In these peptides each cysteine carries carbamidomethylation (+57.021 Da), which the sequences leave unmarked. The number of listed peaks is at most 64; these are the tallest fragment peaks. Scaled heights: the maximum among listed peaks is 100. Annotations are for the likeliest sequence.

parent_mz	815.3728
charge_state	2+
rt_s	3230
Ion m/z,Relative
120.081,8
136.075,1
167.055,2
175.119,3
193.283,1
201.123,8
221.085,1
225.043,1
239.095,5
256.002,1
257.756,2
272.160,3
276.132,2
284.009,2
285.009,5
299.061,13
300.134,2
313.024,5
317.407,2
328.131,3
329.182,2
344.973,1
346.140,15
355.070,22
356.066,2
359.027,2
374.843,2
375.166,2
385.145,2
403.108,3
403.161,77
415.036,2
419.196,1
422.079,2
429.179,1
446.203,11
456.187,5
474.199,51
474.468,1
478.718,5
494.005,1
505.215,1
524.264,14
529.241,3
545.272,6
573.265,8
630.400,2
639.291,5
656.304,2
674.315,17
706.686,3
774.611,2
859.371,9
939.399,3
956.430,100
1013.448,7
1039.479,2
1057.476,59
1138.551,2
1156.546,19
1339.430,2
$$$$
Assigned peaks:
175.119 → y1 +R
524.264 → y4 +FMA
639.291 → y5 +D
859.371 → y7 +GY
956.430 → y8 +P
478.718 → y8^2+
1057.476 → y9 +T
529.241 → y9^2+
1156.546 → y10 +V
346.140 → b3 +[Gln->pyro-Glu]-QSF
403.161 → b4 +G
474.199 → b5 +A
573.265 → b6 +V
674.315 → b7 +T
939.399 → y8-NH3
328.131 → b3-H2O
456.187 → b5-H2O
656.304 → b7-H2O
375.166 → a4
446.203 → a5
545.272 → a6
201.123 → internal VT
272.160 → internal AVT
276.132 → internal FGA
329.182 → internal GAVT
120.081 → imm. F
136.075 → imm. Y
First choice: [Gln->pyro-Glu]-QSFGAVTPGYDFMAR [0.99]
Molecular formula: C74H104N18O22S
Monoisotopic mass: 1628.7293 Da
Explained intensity: 81%
Bonds covered: 9 of 14
Protein: Patatin-like phospholipase domain-containing protein 4 (PNPLA4, P41247)
Order taken from the database: Q1-F3, G9-Y10, F12-A14

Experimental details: Species sampled: Homo sapiens. Protein digestion was performed with trypsin. These are HCD spectra.